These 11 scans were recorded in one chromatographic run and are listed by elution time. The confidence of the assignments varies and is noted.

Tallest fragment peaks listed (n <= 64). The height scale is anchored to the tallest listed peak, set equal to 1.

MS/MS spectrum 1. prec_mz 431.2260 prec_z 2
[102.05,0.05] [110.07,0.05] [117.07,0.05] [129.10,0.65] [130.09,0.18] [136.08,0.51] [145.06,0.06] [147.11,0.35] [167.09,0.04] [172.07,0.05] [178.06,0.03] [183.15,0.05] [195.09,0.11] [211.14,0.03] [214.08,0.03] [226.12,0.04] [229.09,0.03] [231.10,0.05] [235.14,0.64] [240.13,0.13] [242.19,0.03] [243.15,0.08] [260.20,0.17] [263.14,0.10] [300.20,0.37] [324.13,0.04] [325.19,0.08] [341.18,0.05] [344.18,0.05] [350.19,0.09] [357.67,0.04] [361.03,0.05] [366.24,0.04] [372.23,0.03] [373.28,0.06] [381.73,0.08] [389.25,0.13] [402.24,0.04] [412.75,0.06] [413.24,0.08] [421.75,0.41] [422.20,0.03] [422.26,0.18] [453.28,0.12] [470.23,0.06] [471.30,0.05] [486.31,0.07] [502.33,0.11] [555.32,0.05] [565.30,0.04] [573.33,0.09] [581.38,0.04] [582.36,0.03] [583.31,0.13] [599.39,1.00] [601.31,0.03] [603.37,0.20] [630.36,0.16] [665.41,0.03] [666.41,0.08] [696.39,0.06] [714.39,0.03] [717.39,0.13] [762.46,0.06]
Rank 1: GSSGSTRPL (99%)
Identified fragments:
a2: 117.07
b2: 145.06
y2-H2O: 211.14
b3-H2O: 214.08
y4-NH3(2+): 235.14
y7-H2O(2+): 350.19
y4: 486.31
y5-H2O: 555.32
y5: 573.33
y6: 630.36
y7: 717.39

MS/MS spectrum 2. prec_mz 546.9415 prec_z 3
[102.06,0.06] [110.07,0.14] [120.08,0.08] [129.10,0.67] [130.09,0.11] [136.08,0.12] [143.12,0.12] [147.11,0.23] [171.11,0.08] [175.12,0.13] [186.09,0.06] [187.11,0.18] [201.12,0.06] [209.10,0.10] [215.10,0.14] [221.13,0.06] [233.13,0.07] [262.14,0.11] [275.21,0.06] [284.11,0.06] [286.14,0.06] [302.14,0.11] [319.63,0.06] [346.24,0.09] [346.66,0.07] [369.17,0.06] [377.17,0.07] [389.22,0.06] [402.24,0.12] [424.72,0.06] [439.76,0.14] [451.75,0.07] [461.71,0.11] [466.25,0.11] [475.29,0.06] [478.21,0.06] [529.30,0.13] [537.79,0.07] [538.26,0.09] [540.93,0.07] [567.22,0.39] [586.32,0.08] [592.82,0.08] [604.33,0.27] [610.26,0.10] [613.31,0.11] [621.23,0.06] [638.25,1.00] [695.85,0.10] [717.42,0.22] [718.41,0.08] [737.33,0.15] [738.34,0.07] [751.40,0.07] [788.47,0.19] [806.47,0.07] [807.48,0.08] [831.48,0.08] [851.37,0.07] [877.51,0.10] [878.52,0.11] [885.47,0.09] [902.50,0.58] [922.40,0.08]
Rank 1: HAENN[Deamidated]AVNAIEEAKK (60%); or HAEN[Deamidated]NAVNAIEEAKK (35%)
Same sequence; the site is what is uncertain.
Identified fragments under the best match:
E immonium: 102.06
H immonium: 110.07
y1-H2O: 129.10
y1-NH3: 130.09
internal AV-CO: 143.12
y1: 147.11
internal AV: 171.11
internal NA: 186.09
b2: 209.10
y2: 275.21
b5(2+): 284.11
internal N[Deamidated]AV: 286.14
b6(2+): 319.63
y3: 346.24
b7(2+): 369.17
y8(2+): 451.75
b9(2+): 461.71
y4: 475.29
precursor-H2O(3+): 540.93
b5: 567.22
y5-H2O: 586.32
y5: 604.33
a6: 610.26
b6-NH3: 621.23
b6: 638.25
y6: 717.42
b7: 737.33
b14-NH3(2+): 738.34
b8: 851.37
y8-NH3: 885.47
y8: 902.50
b9: 922.40

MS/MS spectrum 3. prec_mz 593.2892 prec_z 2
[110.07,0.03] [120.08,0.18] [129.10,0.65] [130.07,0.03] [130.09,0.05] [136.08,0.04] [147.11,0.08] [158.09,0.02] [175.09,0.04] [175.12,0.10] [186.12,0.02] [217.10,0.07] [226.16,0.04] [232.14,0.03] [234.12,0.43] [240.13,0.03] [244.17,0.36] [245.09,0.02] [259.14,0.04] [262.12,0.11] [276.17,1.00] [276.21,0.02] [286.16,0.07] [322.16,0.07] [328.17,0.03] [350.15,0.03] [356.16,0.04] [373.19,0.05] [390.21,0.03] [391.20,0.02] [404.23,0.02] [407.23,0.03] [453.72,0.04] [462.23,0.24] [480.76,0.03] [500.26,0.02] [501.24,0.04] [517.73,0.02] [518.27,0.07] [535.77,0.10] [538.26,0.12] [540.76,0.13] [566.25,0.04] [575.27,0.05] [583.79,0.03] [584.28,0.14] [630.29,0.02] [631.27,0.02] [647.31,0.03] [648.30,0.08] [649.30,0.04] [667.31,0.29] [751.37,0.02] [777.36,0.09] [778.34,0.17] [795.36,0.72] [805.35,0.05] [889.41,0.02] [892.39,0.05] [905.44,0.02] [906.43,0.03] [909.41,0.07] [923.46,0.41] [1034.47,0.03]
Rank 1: NFKQEFDTR via the M+1 peak (99%)
Identified fragments:
F immonium: 120.08
y1-NH3: 158.09
y1: 175.12
a2: 234.12
b2-NH3: 245.09
y2-NH3: 259.14
b2: 262.12
y2: 276.17
b3-NH3: 373.19
b3: 390.21
y3: 391.20
y7-NH3(2+): 453.72
y7(2+): 462.23
b4-H2O: 500.26
b4-NH3: 501.24
b4: 518.27
y8(2+): 535.77
y4: 538.26
precursor-NH3(2+): 584.28
b5-NH3: 630.29
b5: 647.31
y5-H2O: 649.30
y5: 667.31
b6-NH3: 777.36
y6-NH3: 778.34
y6: 795.36
y7-NH3: 906.43
b7: 909.41
y7: 923.46

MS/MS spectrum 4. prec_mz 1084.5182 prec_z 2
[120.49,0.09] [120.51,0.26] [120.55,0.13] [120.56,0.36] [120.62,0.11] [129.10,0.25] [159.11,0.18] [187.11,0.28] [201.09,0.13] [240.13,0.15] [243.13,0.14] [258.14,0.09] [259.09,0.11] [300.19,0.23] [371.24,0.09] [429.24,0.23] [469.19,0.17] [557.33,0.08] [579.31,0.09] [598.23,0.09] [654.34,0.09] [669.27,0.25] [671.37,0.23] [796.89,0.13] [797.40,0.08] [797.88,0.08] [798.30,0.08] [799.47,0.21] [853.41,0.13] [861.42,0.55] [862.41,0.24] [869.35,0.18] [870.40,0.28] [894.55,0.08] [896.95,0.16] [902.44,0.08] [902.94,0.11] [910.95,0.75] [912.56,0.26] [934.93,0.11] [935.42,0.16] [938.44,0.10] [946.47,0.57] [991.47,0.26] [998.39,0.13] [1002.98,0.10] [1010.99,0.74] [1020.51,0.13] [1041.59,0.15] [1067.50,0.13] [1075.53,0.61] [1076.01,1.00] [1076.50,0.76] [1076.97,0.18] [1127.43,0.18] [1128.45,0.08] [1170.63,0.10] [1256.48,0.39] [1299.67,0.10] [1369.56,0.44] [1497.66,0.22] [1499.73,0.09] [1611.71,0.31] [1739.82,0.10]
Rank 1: SVLEKNKIEEEAEAEVAEE, carrying a sodium ion in place of a proton (+21.982 Da) at an undetermined site (90%)
Identified fragments:
a2: 159.11
b2: 187.11
internal EA: 201.09
internal EK-H2O: 240.13
internal LE: 243.13
internal EK: 258.14
y2-H2O: 259.09
b3: 300.19
internal KNK: 371.24
b4: 429.24
b5: 557.33
y5: 598.23
b6-NH3: 654.34
y6: 669.27
b6: 671.37
y7: 798.30
b7: 799.47
b15(2+): 861.42
y8: 869.35
y15(2+): 870.40
b8-H2O: 894.55
b16-NH3(2+): 902.44
b16-NH3(2+) 13C: 902.94
b16(2+): 910.95
b8: 912.56
y16(2+): 934.93
b17(2+): 946.47
y17(2+): 991.47
y9: 998.39
b18(2+): 1010.99
b9: 1041.59
precursor-H2O(2+): 1075.53
precursor-NH3(2+): 1076.01
y10: 1127.43
b10: 1170.63
y11: 1256.48
b11: 1299.67
y12: 1369.56
y13: 1497.66
y14: 1611.71
y15: 1739.82

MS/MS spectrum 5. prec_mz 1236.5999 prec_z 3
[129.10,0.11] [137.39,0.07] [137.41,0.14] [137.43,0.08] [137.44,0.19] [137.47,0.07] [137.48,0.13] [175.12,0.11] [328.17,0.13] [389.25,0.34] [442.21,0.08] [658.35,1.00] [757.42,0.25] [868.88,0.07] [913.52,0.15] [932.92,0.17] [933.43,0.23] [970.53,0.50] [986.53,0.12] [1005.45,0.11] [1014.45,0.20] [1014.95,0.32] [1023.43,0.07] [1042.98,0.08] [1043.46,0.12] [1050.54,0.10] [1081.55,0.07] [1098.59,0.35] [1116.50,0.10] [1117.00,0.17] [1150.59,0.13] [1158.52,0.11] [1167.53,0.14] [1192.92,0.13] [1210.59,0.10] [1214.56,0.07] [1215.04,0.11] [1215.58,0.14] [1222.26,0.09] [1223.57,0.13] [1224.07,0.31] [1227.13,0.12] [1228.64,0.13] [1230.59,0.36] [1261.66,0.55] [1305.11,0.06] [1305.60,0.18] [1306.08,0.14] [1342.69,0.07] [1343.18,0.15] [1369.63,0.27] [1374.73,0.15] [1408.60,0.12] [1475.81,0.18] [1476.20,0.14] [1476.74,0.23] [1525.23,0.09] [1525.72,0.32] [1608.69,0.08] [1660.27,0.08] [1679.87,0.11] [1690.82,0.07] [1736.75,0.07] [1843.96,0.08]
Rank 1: MPVNSTFMDRNDAEQ[Deamidated]KYGFTIYQGGVVPGDTLR (35%); or MPVNSTFMDRNDAEQKYGFTIYQGGVVPGDTLR via the M+1 peak (10%); or something unlisted (55%)
A deamidated peptide is hard to tell from a heavier isotope of the unmodified one.
Identified fragments under the best match:
y1: 175.12
b3: 328.17
y3: 389.25
b4: 442.21
y6: 658.35
y7: 757.42
y9: 913.52
b16(2+): 933.43
y10: 970.53
b17(2+): 1014.95
b9: 1023.43
b18(2+): 1043.46
y19(2+): 1050.54
y11-NH3: 1081.55
y11: 1098.59
b19(2+): 1117.00
y21(2+): 1150.59
b20-H2O(2+): 1158.52
b20(2+): 1167.53
b21-H2O(2+): 1215.04
b21(2+): 1224.07
precursor-H2O(3+): 1230.59
y12: 1261.66
b22(2+): 1305.60
y24(2+): 1343.18
b23(2+): 1369.63
y13: 1374.73
b12: 1408.60
y14: 1475.81
b26(2+): 1476.20
b27(2+): 1525.72
b14: 1608.69
b30(2+): 1660.27
y16: 1679.87
y30(2+): 1690.82

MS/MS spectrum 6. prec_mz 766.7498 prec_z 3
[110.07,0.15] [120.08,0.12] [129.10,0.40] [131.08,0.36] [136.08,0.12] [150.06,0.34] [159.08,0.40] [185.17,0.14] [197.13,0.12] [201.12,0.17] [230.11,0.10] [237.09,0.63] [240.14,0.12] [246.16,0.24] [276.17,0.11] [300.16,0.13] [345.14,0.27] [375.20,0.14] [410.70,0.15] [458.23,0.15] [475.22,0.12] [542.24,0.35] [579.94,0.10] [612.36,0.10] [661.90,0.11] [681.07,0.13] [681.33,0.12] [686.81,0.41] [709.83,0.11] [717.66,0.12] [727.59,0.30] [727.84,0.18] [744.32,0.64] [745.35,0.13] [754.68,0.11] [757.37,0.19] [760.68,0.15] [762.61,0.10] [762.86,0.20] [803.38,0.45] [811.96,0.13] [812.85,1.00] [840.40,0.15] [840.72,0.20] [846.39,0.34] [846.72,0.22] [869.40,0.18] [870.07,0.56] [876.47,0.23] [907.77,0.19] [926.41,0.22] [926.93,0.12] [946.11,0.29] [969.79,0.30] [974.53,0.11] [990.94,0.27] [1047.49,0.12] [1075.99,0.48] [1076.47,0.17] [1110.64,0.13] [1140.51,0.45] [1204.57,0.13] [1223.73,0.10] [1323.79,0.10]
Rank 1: FKTVKPYVFIVGQDEPVISM via the M+1 peak (90%)
Identified fragments:
F immonium: 120.08
Y immonium: 136.08
y1: 150.06
y2: 237.09
b2: 276.17
b10(2+): 612.36
b11(2+): 661.90
b14(2+): 811.96
b15(2+): 876.47
b17(2+): 974.53
b9: 1110.64
b10: 1223.73

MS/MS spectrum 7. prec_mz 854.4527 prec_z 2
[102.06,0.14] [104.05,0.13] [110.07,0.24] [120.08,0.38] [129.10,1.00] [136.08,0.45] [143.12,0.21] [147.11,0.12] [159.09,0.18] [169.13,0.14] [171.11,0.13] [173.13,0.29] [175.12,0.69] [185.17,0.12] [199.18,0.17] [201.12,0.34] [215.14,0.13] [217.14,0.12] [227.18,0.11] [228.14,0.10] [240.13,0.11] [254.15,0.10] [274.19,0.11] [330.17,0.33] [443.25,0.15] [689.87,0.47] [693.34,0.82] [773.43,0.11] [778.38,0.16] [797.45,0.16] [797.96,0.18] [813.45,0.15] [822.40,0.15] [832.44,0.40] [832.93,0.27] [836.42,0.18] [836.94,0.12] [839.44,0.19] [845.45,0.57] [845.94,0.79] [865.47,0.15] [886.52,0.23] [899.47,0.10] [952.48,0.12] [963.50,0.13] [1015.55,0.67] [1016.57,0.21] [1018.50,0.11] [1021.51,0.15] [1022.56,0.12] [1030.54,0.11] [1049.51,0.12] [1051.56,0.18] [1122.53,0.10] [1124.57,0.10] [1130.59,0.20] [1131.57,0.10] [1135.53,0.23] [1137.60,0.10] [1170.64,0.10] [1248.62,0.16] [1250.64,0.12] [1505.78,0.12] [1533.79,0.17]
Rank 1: unassigned

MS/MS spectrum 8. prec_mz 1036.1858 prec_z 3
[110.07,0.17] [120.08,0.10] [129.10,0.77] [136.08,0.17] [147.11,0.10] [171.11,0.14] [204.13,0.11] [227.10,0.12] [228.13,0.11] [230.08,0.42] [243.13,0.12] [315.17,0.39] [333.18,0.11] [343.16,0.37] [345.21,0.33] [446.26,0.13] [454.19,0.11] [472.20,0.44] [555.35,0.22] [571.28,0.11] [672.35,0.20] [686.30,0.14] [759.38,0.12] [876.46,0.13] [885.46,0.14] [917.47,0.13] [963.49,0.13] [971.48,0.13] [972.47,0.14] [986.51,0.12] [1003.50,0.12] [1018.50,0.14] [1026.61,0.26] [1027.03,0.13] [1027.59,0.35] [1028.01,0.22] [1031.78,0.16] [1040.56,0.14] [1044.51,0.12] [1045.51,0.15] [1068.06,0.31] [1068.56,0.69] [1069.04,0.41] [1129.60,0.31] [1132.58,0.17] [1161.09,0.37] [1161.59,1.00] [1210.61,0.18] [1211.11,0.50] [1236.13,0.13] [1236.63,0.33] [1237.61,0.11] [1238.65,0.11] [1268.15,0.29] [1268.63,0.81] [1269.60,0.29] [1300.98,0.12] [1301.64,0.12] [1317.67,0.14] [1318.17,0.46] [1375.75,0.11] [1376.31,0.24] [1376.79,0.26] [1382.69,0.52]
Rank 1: DGGIEVDVGEPIVVYRETIM[Oxidation]GTSPEIEGK via the M+1 peak (50%); or something unlisted (50%)
Identified fragments:
y1-H2O: 129.10
Y immonium: 136.08
y1: 147.11
y2: 204.13
internal GGI: 228.13
b3: 230.08
y3-H2O: 315.17
y3: 333.18
b4: 343.16
y4: 446.26
b5-H2O: 454.19
b5: 472.20
b6: 571.28
y6: 672.35
b7: 686.30
y7: 759.38
y9: 917.47
y19(2+): 1068.06
y19(2+) 13C: 1068.56
y20(2+): 1132.58
y21(2+): 1161.09
y21(2+) 13C: 1161.59
y22(2+): 1210.61
y22(2+) 13C: 1211.11
y23-CH4SO(2+): 1236.13
y23-CH4SO(2+) 13C: 1236.63
y23(2+): 1268.15
y24(2+): 1317.67
y24(2+) 13C: 1318.17

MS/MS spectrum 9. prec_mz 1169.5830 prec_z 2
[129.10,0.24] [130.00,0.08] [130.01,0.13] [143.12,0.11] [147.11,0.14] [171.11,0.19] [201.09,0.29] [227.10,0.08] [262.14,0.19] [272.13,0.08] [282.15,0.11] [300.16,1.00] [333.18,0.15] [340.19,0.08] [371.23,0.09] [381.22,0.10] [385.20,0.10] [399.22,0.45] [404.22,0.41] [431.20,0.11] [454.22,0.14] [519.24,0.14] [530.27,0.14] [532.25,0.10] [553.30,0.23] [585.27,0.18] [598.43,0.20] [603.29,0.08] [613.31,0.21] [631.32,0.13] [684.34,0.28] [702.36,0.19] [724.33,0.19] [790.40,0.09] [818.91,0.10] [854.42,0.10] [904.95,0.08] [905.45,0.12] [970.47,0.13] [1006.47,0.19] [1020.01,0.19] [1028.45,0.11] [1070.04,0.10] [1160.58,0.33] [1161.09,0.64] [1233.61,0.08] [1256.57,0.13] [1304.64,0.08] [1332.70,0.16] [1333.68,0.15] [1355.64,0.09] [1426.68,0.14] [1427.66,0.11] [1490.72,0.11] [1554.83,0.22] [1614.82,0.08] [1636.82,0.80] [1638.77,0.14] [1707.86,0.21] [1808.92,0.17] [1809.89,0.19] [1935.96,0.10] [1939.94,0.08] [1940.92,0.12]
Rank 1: EAVVMTAPIAVLDSEASLDAADK with a sodium ion in place of a proton (+21.982 Da) (unlocalised) (90%)
Identified fragments:
y1-H2O: 129.10
internal AV-CO: 143.12
y1: 147.11
internal AV: 171.11
b2: 201.09
y2: 262.14
b3-H2O: 282.15
b3: 300.16
y3: 333.18
a4: 371.23
b4-H2O: 381.22
b4: 399.22
y4: 404.22
y5: 519.24
b5: 530.27
b6-H2O: 613.31
b6: 631.32
b7-H2O: 684.34
b7: 702.36
y8: 790.40
y16(2+): 818.91
y17(2+): 854.42
y18(2+): 904.95
y18(2+) 13C: 905.45
y19(2+): 970.47
y10: 1006.47
y20(2+): 1020.01
precursor-H2O(2+): 1160.58
precursor-NH3(2+): 1161.09
y12: 1256.57
b13: 1332.70
y13: 1355.64
y14: 1426.68
y16: 1636.82
y17: 1707.86
y18: 1808.92
y19: 1939.94

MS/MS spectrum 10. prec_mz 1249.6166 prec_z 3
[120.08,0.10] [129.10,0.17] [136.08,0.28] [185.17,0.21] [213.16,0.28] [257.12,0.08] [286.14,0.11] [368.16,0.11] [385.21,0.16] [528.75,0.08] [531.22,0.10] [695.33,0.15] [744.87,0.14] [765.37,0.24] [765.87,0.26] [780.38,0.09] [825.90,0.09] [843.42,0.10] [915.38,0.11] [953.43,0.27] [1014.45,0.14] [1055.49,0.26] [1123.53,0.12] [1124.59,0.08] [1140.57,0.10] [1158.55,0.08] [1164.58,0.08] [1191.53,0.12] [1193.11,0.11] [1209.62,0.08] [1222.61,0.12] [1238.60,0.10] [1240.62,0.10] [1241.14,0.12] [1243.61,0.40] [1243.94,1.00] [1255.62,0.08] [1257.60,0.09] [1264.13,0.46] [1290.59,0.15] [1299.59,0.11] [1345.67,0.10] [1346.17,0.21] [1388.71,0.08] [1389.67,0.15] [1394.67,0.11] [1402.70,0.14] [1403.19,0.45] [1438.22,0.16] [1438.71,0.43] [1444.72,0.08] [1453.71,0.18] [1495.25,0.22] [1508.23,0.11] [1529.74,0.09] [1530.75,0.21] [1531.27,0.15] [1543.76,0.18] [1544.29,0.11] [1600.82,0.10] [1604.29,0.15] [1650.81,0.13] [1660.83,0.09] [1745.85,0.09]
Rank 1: no reliable match

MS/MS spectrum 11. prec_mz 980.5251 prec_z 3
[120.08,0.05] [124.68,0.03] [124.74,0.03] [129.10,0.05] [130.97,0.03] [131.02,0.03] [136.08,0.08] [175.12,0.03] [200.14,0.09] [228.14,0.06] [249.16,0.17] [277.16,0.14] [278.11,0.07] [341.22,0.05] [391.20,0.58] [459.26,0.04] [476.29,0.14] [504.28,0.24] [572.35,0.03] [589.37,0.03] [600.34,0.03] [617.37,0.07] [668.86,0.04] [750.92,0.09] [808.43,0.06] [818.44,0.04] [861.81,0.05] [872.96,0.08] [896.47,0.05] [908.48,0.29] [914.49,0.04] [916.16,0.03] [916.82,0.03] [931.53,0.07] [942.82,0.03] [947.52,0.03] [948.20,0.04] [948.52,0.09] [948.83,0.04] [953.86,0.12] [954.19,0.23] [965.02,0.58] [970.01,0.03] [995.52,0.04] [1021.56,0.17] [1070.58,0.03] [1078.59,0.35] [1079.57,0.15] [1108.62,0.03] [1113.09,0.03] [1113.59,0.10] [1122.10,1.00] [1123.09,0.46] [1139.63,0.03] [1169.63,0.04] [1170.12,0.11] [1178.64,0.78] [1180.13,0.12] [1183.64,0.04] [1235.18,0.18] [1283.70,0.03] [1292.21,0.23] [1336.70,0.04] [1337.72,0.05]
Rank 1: GDAFALSPLVKVAFADPMLVFDFSKPR via the M+1 peak (45%); or something unlisted (55%)
Identified fragments:
F immonium: 120.08
y1: 175.12
y11(2+): 668.86
y7: 896.47
y8: 995.52
y9: 1108.62
y11: 1336.70

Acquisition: Species listed for the study: Nitratidesulfovibrio vulgaris str. Hildenborough and Methanococcus maripaludis S2. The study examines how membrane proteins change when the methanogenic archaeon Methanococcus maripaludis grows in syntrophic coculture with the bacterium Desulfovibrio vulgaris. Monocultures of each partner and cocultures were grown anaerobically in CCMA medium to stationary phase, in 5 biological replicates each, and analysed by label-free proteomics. Recorded for this sample: treatment: monoculture; material: whole cells; medium: CCMA medium, anaerobic, 37 °C; time: stationary phase. The enzyme used for digestion was trypsin. Note that the data were acquired on Orbitrap Exploris 480 with HCD fragmentation.